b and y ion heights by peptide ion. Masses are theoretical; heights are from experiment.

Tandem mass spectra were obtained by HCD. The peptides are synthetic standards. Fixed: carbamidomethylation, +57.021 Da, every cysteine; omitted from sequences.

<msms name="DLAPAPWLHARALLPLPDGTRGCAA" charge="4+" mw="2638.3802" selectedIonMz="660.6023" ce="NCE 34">
<mz>161.092 229.118 300.155 452.701 468.245 509.293 579.338 635.293 692.314 706.893 724.721 748.400 763.436 780.751 784.422 804.430 807.341 811.962 819.941 868.504 888.470 904.394 945.012 1017.478 1038.052 1086.578 1114.531 1122.097</mz>
<I>5 100 27 100 2 1 7 2 35 11 7 1 23 4 1 4 24 6 3 5 6 62 4 2 2 9 8 2</I>
<annotation>"y2" "b2" "b3" "y9^2" "b5" "b14^3" "b16^3" "y6" "y7" "b13^2" "y20^3" "y21^3" "b14^2" "y22^3" "y15^2" "y23^3" "y8" "b15^2" "y16^2" "b16^2" "y17^2" "y9" "y18^2" "y10" "y19^2" "y20^2" "y11" "y21^2"</annotation>
</msms>

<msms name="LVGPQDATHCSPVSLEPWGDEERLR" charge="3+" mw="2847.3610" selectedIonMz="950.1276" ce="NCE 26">
<mz>175.119 213.160 222.656 270.181 287.177 351.698 573.347 579.289 610.320 643.810 743.868 841.928 846.406 885.444 919.463 965.460 1033.989 1079.494 1084.513 1120.032 1157.570 1177.545 1241.574 1281.090 1290.101 1318.612 1691.806</mz>
<I>12 25 6 12 12 31 6 81 12 12 12 19 6 25 12 44 56 6 69 50 19 44 6 6 19 100 12</I>
<annotation>"y1" "b2" "y3^2" "b3" "y4^2" "y5^2" "y4" "y9^2" "b6" "y10^2" "y12^2" "y14^2" "b16^2" "y15^2" "b9" "y16^2" "y17^2" "b10" "y18^2" "y19^2" "y9" "y20^2" "y21^2" "b23^2" "y22^2" "y23^2" "b16"</annotation>
</msms>

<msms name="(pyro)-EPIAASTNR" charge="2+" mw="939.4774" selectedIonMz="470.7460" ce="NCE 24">
<mz>175.119 209.092 289.162 310.162 322.176 366.704 390.210 393.213 464.250 477.242 548.279 551.282 619.316 732.400</mz>
<I>3 14 5 2 12 13 14 63 22 100 74 3 49 12</I>
<annotation>"y1" "b2" "y2" "y6^2" "b3" "y7^2" "y3" "b4" "b5" "y4" "y5" "b6" "y6" "y7"</annotation>
</msms>

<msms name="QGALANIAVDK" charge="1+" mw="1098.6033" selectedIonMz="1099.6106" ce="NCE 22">
<mz>432.245 545.329 555.289 659.372 668.373 730.409 739.410 838.478 843.493 953.505</mz>
<I>26 26 19 66 40 24 58 96 18 100</I>
<annotation>"y4" "y5" "b6" "y6" "b7" "y7" "b8" "b9" "y8" "b10"</annotation>
</msms>